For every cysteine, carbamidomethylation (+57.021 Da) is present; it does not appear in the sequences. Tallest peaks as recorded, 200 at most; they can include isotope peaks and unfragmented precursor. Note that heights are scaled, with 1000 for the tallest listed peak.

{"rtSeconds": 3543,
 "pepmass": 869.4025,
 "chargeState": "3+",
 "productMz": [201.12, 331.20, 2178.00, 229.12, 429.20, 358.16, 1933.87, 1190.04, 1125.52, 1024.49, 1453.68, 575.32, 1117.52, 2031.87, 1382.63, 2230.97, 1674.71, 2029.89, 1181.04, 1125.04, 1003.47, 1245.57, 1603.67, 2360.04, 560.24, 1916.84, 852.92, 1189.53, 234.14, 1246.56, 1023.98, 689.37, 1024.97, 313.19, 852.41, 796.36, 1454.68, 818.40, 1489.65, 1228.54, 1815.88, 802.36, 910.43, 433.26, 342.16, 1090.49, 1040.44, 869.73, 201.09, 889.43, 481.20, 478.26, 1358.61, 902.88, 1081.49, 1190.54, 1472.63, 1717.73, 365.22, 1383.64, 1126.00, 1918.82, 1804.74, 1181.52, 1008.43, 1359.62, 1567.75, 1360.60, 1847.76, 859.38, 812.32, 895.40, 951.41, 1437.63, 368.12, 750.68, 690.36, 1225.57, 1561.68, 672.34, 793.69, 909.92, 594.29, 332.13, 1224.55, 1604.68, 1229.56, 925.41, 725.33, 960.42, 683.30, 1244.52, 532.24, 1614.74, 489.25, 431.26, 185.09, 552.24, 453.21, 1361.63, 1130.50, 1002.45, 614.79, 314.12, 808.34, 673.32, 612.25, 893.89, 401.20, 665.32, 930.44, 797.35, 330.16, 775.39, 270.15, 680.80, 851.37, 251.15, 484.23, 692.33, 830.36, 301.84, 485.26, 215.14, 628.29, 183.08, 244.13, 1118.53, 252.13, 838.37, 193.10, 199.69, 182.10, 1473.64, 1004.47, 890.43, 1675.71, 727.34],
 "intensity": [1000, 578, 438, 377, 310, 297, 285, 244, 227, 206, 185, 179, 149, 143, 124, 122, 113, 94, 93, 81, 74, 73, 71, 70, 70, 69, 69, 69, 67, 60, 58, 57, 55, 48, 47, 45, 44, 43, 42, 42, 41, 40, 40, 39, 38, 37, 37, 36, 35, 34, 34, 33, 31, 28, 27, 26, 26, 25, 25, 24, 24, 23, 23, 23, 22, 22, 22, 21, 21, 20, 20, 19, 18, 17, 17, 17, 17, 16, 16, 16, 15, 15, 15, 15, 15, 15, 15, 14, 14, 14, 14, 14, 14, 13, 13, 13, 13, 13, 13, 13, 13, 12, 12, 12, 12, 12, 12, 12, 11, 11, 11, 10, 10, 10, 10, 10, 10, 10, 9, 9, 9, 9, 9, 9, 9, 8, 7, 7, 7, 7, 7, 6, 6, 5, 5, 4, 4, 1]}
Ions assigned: a2 at 201.12; y3 at 331.20; y19 at 2178.00; b2 at 229.12; b4 at 429.20; b3 at 358.16; y17 at 1933.87; y13 at 1453.68; y5 at 575.32; y10 at 1117.52; b18 at 2031.87; y12 at 1382.63; y18-NH3 at 2029.89; y21-NH3++ at 1181.04; y20++ at 1125.04; y9 at 1003.47; y11 at 1245.57; y21-H2O at 2360.04; b5 at 560.24; y17-NH3 at 1916.84; y21++ at 1189.53; y2 at 234.14; y11 M+1 at 1246.56; y18++ at 1023.98; y6 at 689.37; y3-H2O at 313.19; y15++ at 852.41; y13 M+1 at 1454.68; y7 at 818.40; b13 at 1489.65; y11-NH3 at 1228.54; b14++ at 802.36; b9 at 1040.44; internal EA at 201.09; y8 at 889.43; internal IDDH at 481.20; y4 at 478.26; b13-NH3 at 1472.63; b15 at 1717.73; y12 M+1 at 1383.64; b15++ at 859.38; internal DDH at 368.12; y6-NH3 at 672.34; y16++ at 909.92; internal EAM at 332.13; b11 at 1224.55; y12-NH3++ at 683.30; a5 at 532.24; internal PS at 185.09; b12 at 1361.63; y11-NH3++ at 614.79; internal EAM-H2O at 314.12; b6 at 673.32; a4 at 401.20; a3 at 330.16; internal HI at 251.15; internal EA-H2O at 183.08; y10 M+1 at 1118.53; b13-NH3 M+1 at 1473.64; y9 M+1 at 1004.47; y8 M+1 at 890.43; y13++ at 727.34
First choice: DIEAMIDDHIAHQNNAENPFPSK (prob. 0.99)
Modifications: none | Formula: C111H168N32O39S | Calculated monoisotopic mass: 2605.1867 Da | Precursor mass error: -0.4 ppm | Taxon: Sordaria macrospora | Order not shown by the fragments: D1-I2, S22-K23

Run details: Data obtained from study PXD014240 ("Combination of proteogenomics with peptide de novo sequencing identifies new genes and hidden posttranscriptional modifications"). The sample under study is from Sordaria macrospora. Recorded for this sample: strain: R19027 (wild type); genotype: wild type; genome: PRJNA391581; material: mycelium; time: 7 days; medium: BMM liquid medium; method: trypsin digestion, pH 8. Proteolytic enzyme: trypsin.